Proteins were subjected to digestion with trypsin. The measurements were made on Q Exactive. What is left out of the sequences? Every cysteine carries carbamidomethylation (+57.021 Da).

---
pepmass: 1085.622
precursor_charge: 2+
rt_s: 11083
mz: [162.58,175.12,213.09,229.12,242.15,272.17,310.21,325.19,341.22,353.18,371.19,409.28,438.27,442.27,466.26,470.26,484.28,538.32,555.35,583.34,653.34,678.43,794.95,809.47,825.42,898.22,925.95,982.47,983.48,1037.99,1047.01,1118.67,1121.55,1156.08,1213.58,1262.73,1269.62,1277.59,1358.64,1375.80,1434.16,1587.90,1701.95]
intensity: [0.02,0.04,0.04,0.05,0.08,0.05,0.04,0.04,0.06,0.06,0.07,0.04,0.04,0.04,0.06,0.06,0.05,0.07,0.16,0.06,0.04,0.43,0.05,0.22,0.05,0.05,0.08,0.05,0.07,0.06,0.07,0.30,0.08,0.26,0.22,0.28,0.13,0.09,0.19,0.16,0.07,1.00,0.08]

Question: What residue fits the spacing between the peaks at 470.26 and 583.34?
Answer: The gap comes to 113.08. The residue that fits is leucine or isoleucine (L/I), residue mass 113.08.

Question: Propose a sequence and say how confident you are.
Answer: AGLVELPDLGSPLVMPPVLPR [0.99]

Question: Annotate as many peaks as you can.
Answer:
1587.90  y15+
678.43  y6+
1118.67  y10+
1262.73  y12+
809.47  y7+
1375.80  y13+
555.35  a6+
242.15  b3+
470.26  b5+
341.22  b4+
583.34  b6+
229.12  internal VE
272.17  y2+
442.27  a5+
310.21  internal PLV
175.12  y1+
213.09  internal PD

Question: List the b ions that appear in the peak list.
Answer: b3, b4, b5 and b6.

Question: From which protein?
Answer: Notch ligand osm-11 (osm-11, O45346), residues 76 to 96.

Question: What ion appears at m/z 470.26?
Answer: m/z 470.26 = b5+; the first 5 residues (AGLVE), charge 1+.